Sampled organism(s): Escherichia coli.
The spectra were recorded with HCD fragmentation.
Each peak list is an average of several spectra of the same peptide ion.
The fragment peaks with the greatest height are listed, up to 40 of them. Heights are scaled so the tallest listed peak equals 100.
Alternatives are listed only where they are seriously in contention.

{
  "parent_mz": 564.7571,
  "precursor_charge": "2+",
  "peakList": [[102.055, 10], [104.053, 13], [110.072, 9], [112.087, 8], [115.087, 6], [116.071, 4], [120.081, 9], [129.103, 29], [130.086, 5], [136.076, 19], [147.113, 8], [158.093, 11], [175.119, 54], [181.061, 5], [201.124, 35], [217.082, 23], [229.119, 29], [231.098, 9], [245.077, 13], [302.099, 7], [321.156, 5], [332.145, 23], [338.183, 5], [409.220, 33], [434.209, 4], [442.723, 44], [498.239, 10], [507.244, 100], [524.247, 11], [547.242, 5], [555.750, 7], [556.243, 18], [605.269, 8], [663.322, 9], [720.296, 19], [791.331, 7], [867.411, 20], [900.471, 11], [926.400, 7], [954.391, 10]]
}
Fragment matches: 175.119 (y1) | 338.183 (y2) | 409.220 (y3) | 524.247 (y4) | 442.723 (y7^2+) | 507.244 (y8^2+) | 245.077 (b2) | 302.099 (b3) | 605.269 (b5) | 720.296 (b6) | 791.331 (b7) | 954.391 (b8) | 158.093 (y1-NH3) | 321.156 (y2-NH3) | 663.322 (y5-NH3) | 867.411 (y7-NH3) | 434.209 (y7-NH3^2+) | 498.239 (y8-H2O^2+) | 217.082 (a2) | 926.400 (a8) | 555.750 (p-H2O^2+) | 556.243 (p-NH3^2+) | 102.055 (imm E) | 112.087 (imm R-NH3) | 120.081 (imm F) | 136.076 (imm Y)
Sequence: DEGFRDAYR
Certainty: high, 99%
Modifications: none; Elemental formula: C48H69N15O17; Cleavages seen: 7 of 8; Stretches of unproven order: F4-R5